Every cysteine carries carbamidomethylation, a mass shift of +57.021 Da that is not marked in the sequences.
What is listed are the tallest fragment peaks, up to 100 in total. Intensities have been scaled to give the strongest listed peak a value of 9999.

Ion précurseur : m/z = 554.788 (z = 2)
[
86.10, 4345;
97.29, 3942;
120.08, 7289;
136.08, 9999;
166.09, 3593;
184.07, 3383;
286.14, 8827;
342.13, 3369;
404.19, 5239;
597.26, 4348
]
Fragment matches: 136.08 = immonium Y, 286.14 = b3, 120.08 = immonium F, 597.26 = y6, 86.10 = immonium L/I, 166.09 = y1
First choice: VADLIPGGGYF (prob. 75%)

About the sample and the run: The sample was sourced from Caulobacter vibrioides. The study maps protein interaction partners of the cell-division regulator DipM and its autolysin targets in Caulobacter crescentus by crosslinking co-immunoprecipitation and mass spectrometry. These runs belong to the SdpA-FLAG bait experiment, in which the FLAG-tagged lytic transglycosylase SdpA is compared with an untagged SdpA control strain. Conditions of this sample: strain: NA1000 derivative; material: cells; extract: anti-FLAG co-immunoprecipitation after formaldehyde crosslinking. The protein sample was treated with trypsin for digestion. Spectra were recorded on Q Exactive Plus using HCD fragmentation.